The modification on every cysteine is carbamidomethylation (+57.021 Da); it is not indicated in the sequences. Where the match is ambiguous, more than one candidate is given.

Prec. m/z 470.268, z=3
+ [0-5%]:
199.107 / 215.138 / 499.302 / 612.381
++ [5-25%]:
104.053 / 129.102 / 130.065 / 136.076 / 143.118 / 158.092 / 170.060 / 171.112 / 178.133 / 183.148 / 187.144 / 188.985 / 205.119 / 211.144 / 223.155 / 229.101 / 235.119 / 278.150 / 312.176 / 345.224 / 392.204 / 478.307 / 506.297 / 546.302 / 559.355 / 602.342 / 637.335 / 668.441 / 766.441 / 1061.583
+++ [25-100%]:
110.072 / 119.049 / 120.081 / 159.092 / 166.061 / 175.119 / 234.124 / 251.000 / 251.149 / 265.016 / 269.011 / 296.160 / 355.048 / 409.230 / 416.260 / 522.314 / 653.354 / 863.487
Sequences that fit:
1) LHPPTPLMLPHR, probability 0.99
Mods: none
Molecular formula: C65H105N19O14S
Calculated monoisotopic mass: 1407.7809 Da
Backbone bonds with an ion: 9 of 11
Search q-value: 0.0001
From protein: Cytochrome P450 98A3 (CYP98A3, O22203)
Assigned peaks: y1+ = 175.119; y2+ = 312.176; y3+ = 409.230; y3++ = 205.119; y4+ = 522.314; y5+ = 653.354; y6+ = 766.441; y7+ = 863.487; y9+ = 1061.583; b2+ = 251.149; b5+ = 546.302; y1-NH3+ = 158.092; y3-NH3+ = 392.204; a2+ = 223.155; internal-PT-CO = 171.112; internal-PL-CO = 183.148; internal-PT = 199.107; internal-PL = 211.144; internal-HP = 235.119; internal-PPT-H2O = 278.150; internal-PPT = 296.160; internal-PPTPL = 506.297; internal-PPTPLM = 637.335; imm. M = 104.053; imm. H = 110.072

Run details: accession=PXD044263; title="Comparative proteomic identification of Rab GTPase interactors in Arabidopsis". The sample under study is from Arabidopsis thaliana. Enzyme used for proteolysis: trypsin. Analysis was carried out on Q Exactive.